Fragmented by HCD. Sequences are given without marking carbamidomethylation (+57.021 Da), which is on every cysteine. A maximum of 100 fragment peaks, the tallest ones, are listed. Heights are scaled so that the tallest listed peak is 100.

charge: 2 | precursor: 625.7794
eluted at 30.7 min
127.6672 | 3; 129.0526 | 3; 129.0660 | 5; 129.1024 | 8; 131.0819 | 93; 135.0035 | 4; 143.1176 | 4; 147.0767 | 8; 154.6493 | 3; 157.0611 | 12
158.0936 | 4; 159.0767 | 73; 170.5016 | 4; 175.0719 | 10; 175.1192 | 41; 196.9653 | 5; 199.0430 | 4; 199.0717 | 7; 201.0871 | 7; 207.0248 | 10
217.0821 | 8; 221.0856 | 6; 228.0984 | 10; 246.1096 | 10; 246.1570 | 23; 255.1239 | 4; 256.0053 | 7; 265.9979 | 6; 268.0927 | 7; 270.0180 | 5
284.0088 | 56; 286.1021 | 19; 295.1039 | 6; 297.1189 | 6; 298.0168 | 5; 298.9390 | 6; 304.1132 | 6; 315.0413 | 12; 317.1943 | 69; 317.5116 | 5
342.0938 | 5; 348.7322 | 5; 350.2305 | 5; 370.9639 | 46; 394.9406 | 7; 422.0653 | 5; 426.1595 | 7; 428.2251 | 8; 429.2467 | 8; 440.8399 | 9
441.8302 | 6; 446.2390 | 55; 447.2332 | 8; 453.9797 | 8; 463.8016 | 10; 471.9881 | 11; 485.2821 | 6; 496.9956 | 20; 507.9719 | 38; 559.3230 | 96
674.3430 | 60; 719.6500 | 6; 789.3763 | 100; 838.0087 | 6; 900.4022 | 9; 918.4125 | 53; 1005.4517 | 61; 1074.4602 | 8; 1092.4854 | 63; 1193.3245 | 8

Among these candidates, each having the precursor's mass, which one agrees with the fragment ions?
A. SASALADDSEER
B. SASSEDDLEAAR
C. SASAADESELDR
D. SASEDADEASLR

Best fit: B
How many b and y ions does each candidate match? 5 for A, 12 for B, 5 for C and 5 for D.

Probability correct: 99%
Labelled peaks: 175.1192 y1, 246.1570 y2, 317.1943 y3, 446.2390 y4, 559.3230 y5, 674.3430 y6, 789.3763 y7, 918.4125 y8, 1005.4517 y9, 1092.4854 y10, 159.0767 b2, 246.1096 b3, 158.0936 y1-NH3, 428.2251 y4-H2O, 900.4022 y8-H2O, 228.0984 b3-H2O, 131.0819 a2, 147.0767 int SS-CO, 157.0611 int SS-H2O, 175.0719 int SS, 199.0717 int SE-H2O, 201.0871 int EA, 217.0821 int SE, 286.1021 int SSE-H2O, 304.1132 int SSE